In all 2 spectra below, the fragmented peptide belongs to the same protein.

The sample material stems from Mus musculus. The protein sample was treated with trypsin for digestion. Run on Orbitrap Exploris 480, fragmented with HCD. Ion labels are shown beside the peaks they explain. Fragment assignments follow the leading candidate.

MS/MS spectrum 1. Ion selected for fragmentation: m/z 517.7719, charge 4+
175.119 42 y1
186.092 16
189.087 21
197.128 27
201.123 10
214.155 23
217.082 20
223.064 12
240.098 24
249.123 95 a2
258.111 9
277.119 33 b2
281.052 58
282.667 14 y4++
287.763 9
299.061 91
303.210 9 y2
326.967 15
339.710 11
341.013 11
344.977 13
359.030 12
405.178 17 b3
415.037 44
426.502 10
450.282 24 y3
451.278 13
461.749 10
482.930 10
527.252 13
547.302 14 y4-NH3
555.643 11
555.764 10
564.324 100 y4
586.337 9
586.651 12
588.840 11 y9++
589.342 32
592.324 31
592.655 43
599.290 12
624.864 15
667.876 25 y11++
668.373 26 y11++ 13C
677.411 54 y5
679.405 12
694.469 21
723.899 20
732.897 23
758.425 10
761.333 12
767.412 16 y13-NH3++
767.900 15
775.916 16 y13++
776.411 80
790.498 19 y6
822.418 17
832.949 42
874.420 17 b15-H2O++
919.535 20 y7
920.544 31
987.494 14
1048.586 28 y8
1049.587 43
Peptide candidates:
1. FEQLSESAKEELINFKR, confident, 99%

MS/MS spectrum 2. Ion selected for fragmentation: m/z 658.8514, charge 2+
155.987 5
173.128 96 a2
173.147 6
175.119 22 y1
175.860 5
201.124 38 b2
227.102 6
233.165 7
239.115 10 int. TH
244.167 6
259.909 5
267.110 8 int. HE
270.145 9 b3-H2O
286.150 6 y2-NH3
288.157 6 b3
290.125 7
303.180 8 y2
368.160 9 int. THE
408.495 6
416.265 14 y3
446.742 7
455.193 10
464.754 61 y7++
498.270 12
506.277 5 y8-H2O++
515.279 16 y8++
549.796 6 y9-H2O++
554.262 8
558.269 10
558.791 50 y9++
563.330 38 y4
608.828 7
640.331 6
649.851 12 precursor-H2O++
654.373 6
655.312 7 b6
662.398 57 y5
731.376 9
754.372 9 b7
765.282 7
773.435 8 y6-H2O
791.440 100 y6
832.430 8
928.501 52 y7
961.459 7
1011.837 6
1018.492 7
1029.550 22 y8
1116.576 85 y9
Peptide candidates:
1. TVSTHEVFLQR, confident, 99%

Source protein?
Sorting nexin-5 (Snx5, Q9D8U8).

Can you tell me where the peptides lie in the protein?
TVSTHEVFLQR (139-149), FEQLSESAKEELINFKR (350-366).

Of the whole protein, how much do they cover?
The coverage comes to 28 of 404 residues, or 7%.